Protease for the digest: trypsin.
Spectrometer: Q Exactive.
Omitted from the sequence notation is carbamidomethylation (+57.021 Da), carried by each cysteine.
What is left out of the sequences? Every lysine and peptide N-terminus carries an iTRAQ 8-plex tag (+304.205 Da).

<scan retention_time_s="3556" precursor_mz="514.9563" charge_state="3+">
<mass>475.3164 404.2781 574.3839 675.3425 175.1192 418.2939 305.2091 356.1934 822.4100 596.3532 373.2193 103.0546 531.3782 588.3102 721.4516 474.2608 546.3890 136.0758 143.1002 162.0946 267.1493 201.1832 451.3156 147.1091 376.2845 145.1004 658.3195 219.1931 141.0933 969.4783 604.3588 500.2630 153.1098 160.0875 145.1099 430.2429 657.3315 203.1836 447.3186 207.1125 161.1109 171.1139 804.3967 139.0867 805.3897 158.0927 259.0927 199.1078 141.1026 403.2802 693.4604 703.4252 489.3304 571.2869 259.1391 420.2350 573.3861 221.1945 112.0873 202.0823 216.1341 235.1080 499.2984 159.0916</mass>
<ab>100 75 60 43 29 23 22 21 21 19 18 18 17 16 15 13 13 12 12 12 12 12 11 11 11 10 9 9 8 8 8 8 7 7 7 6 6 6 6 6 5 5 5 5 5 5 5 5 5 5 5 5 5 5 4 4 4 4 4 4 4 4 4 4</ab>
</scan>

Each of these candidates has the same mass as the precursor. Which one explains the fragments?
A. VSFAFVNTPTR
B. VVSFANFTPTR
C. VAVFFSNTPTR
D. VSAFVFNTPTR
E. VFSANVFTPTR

VAVFFSNTPTR, candidate C.

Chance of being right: 0.99
Ion assignments:
y(1) +R	175.12
y(3) +PT	373.22
y(4) +T	474.26
y(5) +N	588.31
y(6) +S	675.34
y(7) +F	822.41
y(8) +F	969.48
b(1) +V	404.28
b(2) +A	475.32
b(3) +V	574.38
b(4) +F	721.45
y(1)-17	158.09
y(2)-17	259.14
y(3)-17	356.19
y(5)-17	571.29
y(6)-18	657.33
y(6)-17	658.32
y(7)-18	804.40
y(7)-17	805.39
a(1)	376.28
a(2)	447.32
a(3)	546.39
a(4)	693.46
int(AV)	171.11
int(TP)	199.11
int(SN)	202.08
int(FS-28)	207.11
int(FS)	235.11
imm. R-17	112.09